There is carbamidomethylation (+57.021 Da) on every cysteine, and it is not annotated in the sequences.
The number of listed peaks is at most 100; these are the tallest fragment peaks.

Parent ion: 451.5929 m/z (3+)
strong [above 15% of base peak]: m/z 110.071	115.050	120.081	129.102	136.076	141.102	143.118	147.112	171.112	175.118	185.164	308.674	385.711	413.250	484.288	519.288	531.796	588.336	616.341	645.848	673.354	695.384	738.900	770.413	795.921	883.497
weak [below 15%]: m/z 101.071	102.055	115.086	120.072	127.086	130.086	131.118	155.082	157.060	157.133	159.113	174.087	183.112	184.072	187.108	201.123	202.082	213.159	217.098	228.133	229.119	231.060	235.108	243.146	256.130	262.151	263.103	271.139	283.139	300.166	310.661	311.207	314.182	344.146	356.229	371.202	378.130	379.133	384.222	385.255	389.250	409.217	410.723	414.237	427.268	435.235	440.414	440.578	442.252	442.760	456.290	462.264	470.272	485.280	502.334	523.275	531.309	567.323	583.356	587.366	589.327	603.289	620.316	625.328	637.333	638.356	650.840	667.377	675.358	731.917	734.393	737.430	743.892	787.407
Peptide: VAGK(+114.04)LPGPGSSLR
How sure: 99%
PTMs: a diglycine remnant of ubiquitin on K4 | Chemical formula: C58H101N19O18 | Error: -0.2 ppm | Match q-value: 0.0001 | Protein: Transmembrane protein 131 (Tmem131, O70472) | Location: 977-989 | Observed mass: 1351.757 Da | Stretches of unproven order: V1-A2, S10-L12
Peak identities: 175.118 is y(1) | 462.264 is y(4) | 519.288 is y(5) | 616.341 is y(6) | 308.674 is y(6)^2+ | 673.354 is y(7) | 770.413 is y(8) | 385.711 is y(8)^2+ | 883.497 is y(9) | 442.252 is y(9)^2+ | 171.112 is b(2) | 228.133 is b(3) | 470.272 is b(4) | 583.356 is b(5) | 737.430 is b(7) | 143.118 is a(2) | 371.202 is AGK(+114.04) internal | 413.250 is GK(+114.04)L internal | 484.288 is AGK(+114.04)L internal

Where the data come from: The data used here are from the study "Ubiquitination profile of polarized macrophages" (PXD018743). Sample origin: Mus musculus. Conditions of this sample: material: macrophages; treatment: vehicle (PBS); extract: K-ε-GG ubiquitin remnant peptide enrichment. The digest was prepared with trypsin. Note that the data were acquired on Q Exactive with HCD fragmentation.